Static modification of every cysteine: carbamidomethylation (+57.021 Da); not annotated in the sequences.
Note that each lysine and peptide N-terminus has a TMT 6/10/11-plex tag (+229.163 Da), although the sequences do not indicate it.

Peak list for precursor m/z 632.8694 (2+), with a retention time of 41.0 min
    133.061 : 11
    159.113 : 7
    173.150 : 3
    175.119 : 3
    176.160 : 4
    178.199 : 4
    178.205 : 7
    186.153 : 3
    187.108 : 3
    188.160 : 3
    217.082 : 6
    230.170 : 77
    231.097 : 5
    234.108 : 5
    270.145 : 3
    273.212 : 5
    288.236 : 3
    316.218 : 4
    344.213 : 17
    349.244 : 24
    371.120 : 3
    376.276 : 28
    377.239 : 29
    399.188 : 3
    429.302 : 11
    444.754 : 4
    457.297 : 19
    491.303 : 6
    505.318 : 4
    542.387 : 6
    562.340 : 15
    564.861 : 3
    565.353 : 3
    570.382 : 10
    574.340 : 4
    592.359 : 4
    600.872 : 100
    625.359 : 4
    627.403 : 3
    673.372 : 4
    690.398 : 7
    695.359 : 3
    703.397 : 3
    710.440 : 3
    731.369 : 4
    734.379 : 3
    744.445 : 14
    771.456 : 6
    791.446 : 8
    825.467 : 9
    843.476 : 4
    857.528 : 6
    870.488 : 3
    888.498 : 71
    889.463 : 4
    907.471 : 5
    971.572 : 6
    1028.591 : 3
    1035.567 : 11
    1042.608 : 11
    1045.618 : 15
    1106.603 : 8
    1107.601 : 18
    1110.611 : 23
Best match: FPTQGEK
Confidence: high, 99%
Not ruled out: none close
Chemical formula: C52[13C]8H95N11[15N]2O16
Calculated monoisotopic mass: 1263.7229 Da
Explained intensity: 40%
Bonds covered: 6 of 6
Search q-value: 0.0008
Protein match: Phosphatidylinositol 4-kinase alpha (Pi4ka, E9Q3L2)
Taxon: Mus musculus
Neutral mass: 1263.724 Da
What each peak is:
    133.061 : 11 = ?
    159.113 : 7 = ?
    173.150 : 3 = ?
    175.119 : 3 = ?
    176.160 : 4 = ?
    178.199 : 4 = ?
    178.205 : 7 = ?
    186.153 : 3 = ?
    187.108 : 3 = ?
    188.160 : 3 = ?
    217.082 : 6 = ?
    230.170 : 77 = cleaved tag
    231.097 : 5 = ?
    234.108 : 5 = ?
    270.145 : 3 = ?
    273.212 : 5 = ?
    288.236 : 3 = ?
    316.218 : 4 = ?
    344.213 : 17 = ?
    349.244 : 24 = a1
    371.120 : 3 = ?
    376.276 : 28 = y1
    377.239 : 29 = b1
    399.188 : 3 = ?
    429.302 : 11 = ?
    444.754 : 4 = y6++
    457.297 : 19 = ?
    491.303 : 6 = ?
    505.318 : 4 = y2
    542.387 : 6 = ?
    562.340 : 15 = y3
    564.861 : 3 = ?
    565.353 : 3 = ?
    570.382 : 10 = ?
    574.340 : 4 = ?
    592.359 : 4 = ?
    600.872 : 100 = ?
    625.359 : 4 = ?
    627.403 : 3 = ?
    673.372 : 4 = y4-NH3
    690.398 : 7 = y4
    695.359 : 3 = ?
    703.397 : 3 = b4
    710.440 : 3 = ?
    731.369 : 4 = ?
    734.379 : 3 = ?
    744.445 : 14 = ?
    771.456 : 6 = ?
    791.446 : 8 = y5
    825.467 : 9 = ?
    843.476 : 4 = ?
    857.528 : 6 = ?
    870.488 : 3 = y6-H2O
    888.498 : 71 = y6
    889.463 : 4 = b6
    907.471 : 5 = ?
    971.572 : 6 = ?
    1028.591 : 3 = ?
    1035.567 : 11 = ?
    1042.608 : 11 = ?
    1045.618 : 15 = ?
    1106.603 : 8 = ?
    1107.601 : 18 = ?
    1110.611 : 23 = ?

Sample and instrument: Source organism: Mus musculus. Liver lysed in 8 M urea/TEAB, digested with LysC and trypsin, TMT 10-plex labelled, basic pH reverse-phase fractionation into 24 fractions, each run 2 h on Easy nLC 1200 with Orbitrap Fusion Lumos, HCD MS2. Sample details: run type: fraction series; material: liver; genotype: Hlcs floxed; time: 24 h fasted; tmt mix: eGFP-injected control and iCre-injected Hlcs liver knockout; fraction: 7. The digest was prepared with trypsin. The measurements used Orbitrap Fusion Lumos as the mass spectrometer and HCD for fragmentation.